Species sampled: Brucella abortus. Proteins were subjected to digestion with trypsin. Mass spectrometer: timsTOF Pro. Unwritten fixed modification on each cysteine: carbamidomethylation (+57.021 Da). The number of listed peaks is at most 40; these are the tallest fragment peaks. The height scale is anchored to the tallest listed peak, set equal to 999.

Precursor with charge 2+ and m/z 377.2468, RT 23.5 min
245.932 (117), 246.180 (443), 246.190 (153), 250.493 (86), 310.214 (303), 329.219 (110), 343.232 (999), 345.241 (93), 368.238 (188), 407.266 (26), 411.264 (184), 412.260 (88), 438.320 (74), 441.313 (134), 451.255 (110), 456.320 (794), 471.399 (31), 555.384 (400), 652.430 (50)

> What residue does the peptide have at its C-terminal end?
Lysine, symbol K.

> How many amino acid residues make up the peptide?
A total of 7 residues.

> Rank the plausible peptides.
TPVLPVK, 0.99

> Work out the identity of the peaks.
y3 343.232 | y4 456.320 | y2 246.180 | y5 555.384 | int PVL 310.214 | prec-H2O^2+ 368.238 | b4 411.264 | y6 652.430 | int PVLP 407.266

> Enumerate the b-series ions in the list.
b4.

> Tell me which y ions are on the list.
y2, y3, y4, y5 and y6.

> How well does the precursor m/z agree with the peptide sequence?
The mass error is -0.8 ppm, as the calculated m/z is 377.2471.

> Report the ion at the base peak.
What appears at m/z 343.232 is y3, namely the last 3 residues (PVK), charge 1+.